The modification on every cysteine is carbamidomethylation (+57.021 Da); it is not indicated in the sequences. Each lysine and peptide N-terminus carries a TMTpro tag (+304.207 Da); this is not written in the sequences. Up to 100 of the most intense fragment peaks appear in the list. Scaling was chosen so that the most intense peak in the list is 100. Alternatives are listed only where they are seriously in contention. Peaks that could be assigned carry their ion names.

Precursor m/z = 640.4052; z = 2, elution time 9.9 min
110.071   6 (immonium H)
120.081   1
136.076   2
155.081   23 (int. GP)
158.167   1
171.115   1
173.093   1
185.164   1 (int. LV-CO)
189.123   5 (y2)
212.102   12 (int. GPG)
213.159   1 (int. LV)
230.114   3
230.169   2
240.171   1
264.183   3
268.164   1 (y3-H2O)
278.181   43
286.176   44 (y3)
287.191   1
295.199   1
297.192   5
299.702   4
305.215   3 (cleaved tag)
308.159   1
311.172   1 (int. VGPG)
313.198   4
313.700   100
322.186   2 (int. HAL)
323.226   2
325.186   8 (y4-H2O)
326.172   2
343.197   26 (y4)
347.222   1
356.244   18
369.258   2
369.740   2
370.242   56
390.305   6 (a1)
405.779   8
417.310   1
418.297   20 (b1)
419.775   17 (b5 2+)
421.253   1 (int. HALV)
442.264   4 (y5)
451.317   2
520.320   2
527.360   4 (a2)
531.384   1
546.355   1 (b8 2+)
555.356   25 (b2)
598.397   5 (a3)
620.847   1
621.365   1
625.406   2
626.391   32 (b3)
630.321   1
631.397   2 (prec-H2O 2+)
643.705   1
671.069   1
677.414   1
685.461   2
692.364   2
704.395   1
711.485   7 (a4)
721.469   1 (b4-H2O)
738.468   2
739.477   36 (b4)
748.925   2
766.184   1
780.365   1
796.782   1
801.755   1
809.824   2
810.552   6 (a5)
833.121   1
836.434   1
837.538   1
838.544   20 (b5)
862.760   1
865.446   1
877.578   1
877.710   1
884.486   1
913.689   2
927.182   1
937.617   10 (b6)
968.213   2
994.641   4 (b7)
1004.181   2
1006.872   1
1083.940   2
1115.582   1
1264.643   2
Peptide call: LHALVVGPGL
Est. probability: 0.99
Monoisotopic mass: 1278.7984 Da
Explained intensity: 51%
Bonds covered: 8 of 9
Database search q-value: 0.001
Protein match: ATP-dependent (S)-NAD(P)H-hydrate dehydratase (NAXD, Q8IW45)
Species: Homo sapiens
Neutral mass: 1278.796 Da
Cleavage: one end was not made by the enzyme
Residues whose order the peaks leave open: G9-L10

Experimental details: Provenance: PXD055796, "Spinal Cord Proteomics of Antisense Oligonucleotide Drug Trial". The sample under study is from Homo sapiens. Conditions of this sample: run type: fraction series; material: spinal cord tissue; extract: high-pH reversed-phase peptide fraction; fraction: 24. Digestion of the proteins employed trypsin. Measured on Orbitrap Astral (HCD).